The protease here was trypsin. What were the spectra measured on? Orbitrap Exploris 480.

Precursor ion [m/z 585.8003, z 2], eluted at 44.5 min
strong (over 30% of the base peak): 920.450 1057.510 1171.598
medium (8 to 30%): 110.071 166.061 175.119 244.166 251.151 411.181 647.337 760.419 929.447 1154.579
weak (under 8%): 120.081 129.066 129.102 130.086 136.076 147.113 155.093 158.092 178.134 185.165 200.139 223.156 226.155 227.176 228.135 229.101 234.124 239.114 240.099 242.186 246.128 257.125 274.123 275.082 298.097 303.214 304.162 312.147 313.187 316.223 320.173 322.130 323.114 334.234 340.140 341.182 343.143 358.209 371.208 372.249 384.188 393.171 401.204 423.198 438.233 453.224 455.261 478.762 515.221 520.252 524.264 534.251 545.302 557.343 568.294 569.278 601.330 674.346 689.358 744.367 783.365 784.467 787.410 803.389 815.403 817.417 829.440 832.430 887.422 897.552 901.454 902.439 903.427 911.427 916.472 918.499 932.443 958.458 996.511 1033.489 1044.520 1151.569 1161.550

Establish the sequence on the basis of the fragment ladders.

The precursor m/z of 585.8003 at charge 2+ translates to a neutral mass of 1169.586 Da.

Beginning at water plus a proton (19.018), read the y ions from the C-terminus:
y1 175.119: +156.101 = R
y2 304.162: +129.043 = E
y4 534.251: +230.089 = perhaps E + T, or M + V (order unknown)
y5 647.337: +113.086 = L/I
y6 760.419: +113.082 = L/I
y7 920.450: +160.031 = C(+57.02)
y8 1057.510: +137.060 = H
Subtracting the last y ion from MH+: 113.08 = L/I

b series, N-terminal end first, starting from the mass of a proton (1.007):
b2 251.151: +250.144 = perhaps H + L/I (order unknown)
b3 411.181: +160.030 = C(+57.02)
b4 524.264: +113.083 = L/I

Partial sequence: LHC[Carbamidomethyl]LL[230.089]ER. Any L could be I.

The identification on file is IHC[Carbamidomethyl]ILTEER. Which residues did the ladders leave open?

TE accounts for the 230.089 gap (calc. 230.090).
Its calculated mass is 1169.586 Da, and the precursor gives 1169.586.

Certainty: 99%
Peaks accounted for: [(110.071, "immonium H"), (158.092, "y1-NH3"), (175.119, "y1"), (223.156, "a2"), (227.176, "internal IL"), (246.128, "internal C[Carbamidomethyl]I-CO"), (251.151, "b2"), (274.123, "internal C[Carbamidomethyl]I"), (298.097, "internal HC[Carbamidomethyl]"), (304.162, "y2"), (393.171, "b3-H2O"), (411.181, "b3"), (520.252, "y8-H2O²⁺"), (524.264, "b4"), (534.251, "y4"), (647.337, "y5"), (760.419, "y6"), (902.439, "y7-H2O"), (903.427, "y7-NH3"), (920.450, "y7"), (1057.510, "y8")]
Looks chimeric with: NIGAQLQTDQAEADKR, charge 3, m/z 586.63; its peaks: b2 228.135, y2 303.214, y6 689.358, y7 817.417, y8 932.443, y9 1033.489, y10 1161.550